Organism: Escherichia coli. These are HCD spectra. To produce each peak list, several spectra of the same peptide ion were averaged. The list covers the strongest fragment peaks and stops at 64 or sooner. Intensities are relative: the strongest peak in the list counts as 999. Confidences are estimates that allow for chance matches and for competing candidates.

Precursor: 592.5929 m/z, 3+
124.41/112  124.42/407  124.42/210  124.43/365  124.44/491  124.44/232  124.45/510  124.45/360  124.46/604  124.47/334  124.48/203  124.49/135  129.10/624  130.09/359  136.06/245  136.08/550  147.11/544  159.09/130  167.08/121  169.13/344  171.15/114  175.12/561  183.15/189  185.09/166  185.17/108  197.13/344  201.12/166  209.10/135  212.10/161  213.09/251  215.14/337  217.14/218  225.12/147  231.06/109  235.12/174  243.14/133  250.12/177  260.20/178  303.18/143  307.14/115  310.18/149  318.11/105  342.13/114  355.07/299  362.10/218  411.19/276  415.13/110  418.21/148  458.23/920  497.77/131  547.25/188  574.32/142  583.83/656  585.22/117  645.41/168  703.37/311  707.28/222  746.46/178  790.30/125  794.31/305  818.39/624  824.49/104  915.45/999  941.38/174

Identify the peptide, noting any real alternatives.
ELGEMDDAPDENEALK
Estimated confidence: 99%

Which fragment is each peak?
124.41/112 [?]  124.42/407 [?]  124.42/210 [?]  124.43/365 [?]  124.44/491 [?]  124.44/232 [?]  124.45/510 [?]  124.45/360 [?]  124.46/604 [?]  124.47/334 [?]  124.48/203 [?]  124.49/135 [?]  129.10/624 [y1-H2O]  130.09/359 [y1-NH3]  136.06/245 [?]  136.08/550 [?]  147.11/544 [y1]  159.09/130 [?]  167.08/121 [?]  169.13/344 [?]  171.15/114 [?]  175.12/561 [?]  183.15/189 [?]  185.09/166 [?]  185.17/108 [?]  197.13/344 [?]  201.12/166 [?]  209.10/135 [?]  212.10/161 [?]  213.09/251 [?]  215.14/337 [a2]  217.14/218 [?]  225.12/147 [b2-H2O]  231.06/109 [?]  235.12/174 [?]  243.14/133 [b2]  250.12/177 [?]  260.20/178 [y2]  303.18/143 [?]  307.14/115 [?]  310.18/149 [?]  318.11/105 [internal GEM]  342.13/114 [internal PDE]  355.07/299 [?]  362.10/218 [internal MDD]  411.19/276 [b4-H2O]  415.13/110 [?]  418.21/148 [?]  458.23/920 [y8++]  497.77/131 [?]  547.25/188 [?]  574.32/142 [y5]  583.83/656 [?]  585.22/117 [internal PDENE]  645.41/168 [?]  703.37/311 [y6]  707.28/222 [?]  746.46/178 [?]  790.30/125 [b7]  794.31/305 [?]  818.39/624 [y7]  824.49/104 [?]  915.45/999 [y8]  941.38/174 [?]